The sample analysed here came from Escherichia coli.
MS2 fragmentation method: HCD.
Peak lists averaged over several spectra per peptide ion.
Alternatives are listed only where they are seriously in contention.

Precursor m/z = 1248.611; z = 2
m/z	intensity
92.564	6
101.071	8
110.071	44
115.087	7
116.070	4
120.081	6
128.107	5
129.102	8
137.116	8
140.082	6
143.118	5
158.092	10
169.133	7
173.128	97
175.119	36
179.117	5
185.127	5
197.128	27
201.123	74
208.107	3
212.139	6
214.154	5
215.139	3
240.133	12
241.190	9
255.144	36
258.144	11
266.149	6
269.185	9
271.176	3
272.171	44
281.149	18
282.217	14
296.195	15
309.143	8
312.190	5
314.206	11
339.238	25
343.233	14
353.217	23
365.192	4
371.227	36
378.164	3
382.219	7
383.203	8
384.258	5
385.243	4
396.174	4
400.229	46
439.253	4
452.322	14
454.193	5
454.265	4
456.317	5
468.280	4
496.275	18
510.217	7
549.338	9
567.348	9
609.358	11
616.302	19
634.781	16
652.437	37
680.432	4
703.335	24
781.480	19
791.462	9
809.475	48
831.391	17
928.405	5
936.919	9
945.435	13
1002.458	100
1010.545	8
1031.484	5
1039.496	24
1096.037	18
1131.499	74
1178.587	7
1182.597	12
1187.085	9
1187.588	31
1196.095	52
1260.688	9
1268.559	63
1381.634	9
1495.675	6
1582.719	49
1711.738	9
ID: SIIGLM(+57.02)IESNIHEGNQSSEQPR
Match confidence: confident, 99%
Formula: C103H170N32O38S; Explained intensity: 61%; Bonds covered: 16 of 21; Protein: Phospho-2-dehydro-3-deoxyheptonate aldolase, Tyr-sensitive (aroF, P00888); Protein positions: 296-317; Order not fixed by the main ion series: S1-I2, L5-E8, S18-E19
Annotated peaks:
  1002.458 y9
  173.128 a2
  1131.499 y10
  201.123 b2
  1268.559 y11
  1196.095 y21-H2O^2
  1582.719 y14
  400.229 y3
  110.071 imm H
  272.171 y2
  255.144 y2-NH3
  175.119 y1
  371.227 b4
  703.335 y6
  353.217 b4-H2O
  616.302 y5
  831.391 y7
  634.781 y11^2
  296.195 b3-H2O
  343.233 a4
  945.435 y8
  314.206 b3
  158.092 y1-NH3
  1381.634 y12
  101.071 imm Q
  383.203 y3-NH3
  382.219 y3-H2O
  1495.675 y13
  928.405 y8-NH3
  365.192 NIH internal